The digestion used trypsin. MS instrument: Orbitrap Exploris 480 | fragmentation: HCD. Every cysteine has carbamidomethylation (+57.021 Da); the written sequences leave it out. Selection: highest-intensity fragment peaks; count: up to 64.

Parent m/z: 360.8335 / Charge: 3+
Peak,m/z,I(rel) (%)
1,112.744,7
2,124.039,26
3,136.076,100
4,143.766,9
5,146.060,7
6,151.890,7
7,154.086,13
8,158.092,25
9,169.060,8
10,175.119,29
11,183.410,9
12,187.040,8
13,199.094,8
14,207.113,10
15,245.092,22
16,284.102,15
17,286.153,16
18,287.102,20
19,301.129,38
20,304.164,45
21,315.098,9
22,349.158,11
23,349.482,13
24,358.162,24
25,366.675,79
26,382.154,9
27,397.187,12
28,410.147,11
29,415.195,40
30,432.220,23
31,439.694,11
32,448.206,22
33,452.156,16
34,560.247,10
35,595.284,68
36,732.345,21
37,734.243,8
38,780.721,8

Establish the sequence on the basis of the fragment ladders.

The precursor at m/z 360.8335 with charge 3+ has a neutral mass of 1079.479 Da.

The y ladder begins at 19.018 (water plus a proton) and is read from the C-terminus:
y1 175.119: +156.101 = R
y2 304.164: +129.045 = E
y3 432.220: +128.056 = Q
y4 595.284: +163.064 = Y
y5 732.345: +137.061 = H
Final y -> MH+: 348.14 = unidentified residues

That gives [gap 348.14]HYQER; these steps do not settle the rest.

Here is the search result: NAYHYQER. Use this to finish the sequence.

Gap 348.14 -> NAY (348.143)
The peptide's calculated mass is 1079.478 Da.

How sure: 0.99
Peaks accounted for:
| m/z | ion |
|---|---|
| 136.076 | imm(Y) |
| 366.675 | y5++ |
| 595.284 | y4 |
| 304.164 | y2 |
| 415.195 | y3-NH3 |
| 301.129 | internal YH |
| 175.119 | y1 |
| 158.092 | a2 |
| 358.162 | y5-NH3++ |
| 432.220 | y3 |
| 448.206 | y6++ |
| 732.345 | y5 |
| 286.153 | y2-H2O |
| 439.694 | y6-NH3++ |
| 169.060 | b2-NH3 |